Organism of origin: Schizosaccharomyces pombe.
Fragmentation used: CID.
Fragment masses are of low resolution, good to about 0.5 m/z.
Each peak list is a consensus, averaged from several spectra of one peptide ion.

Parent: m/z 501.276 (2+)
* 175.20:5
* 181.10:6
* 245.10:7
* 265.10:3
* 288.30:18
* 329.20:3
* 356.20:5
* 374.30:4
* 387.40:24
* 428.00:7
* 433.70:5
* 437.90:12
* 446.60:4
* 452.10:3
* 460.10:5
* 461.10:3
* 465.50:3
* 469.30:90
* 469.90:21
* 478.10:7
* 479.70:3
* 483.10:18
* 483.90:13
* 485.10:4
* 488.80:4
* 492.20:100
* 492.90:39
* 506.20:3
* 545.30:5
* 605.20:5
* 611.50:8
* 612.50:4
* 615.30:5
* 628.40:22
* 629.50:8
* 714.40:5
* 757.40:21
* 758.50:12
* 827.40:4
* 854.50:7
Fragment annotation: 175.20 -> y(1); 288.30 -> y(2); 387.40 -> y(3); 628.40 -> y(5); 757.40 -> y(6); 854.50 -> y(7); 245.10 -> b(2); 615.30 -> b(5); 714.40 -> b(6); 827.40 -> b(7); 356.20 -> b(3)-H2O; 492.20 -> parent-H2O^2; 629.50 -> y(5) isotope; 758.50 -> y(6) isotope
Likeliest peptide: M(ox)PEQLVLR - 99%
PTMs: oxidation on M1 | Calculated mass: 1000.5376 Da | Matched intensity: 46% | Backbone bonds with an ion: 6 of 7 | Protein match: Small ribosomal subunit protein RACK1 (cpc2, Q10281) | Protein positions: 1-8 | Species: Schizosaccharomyces pombe | Residues the ladder does not order: Q4-L5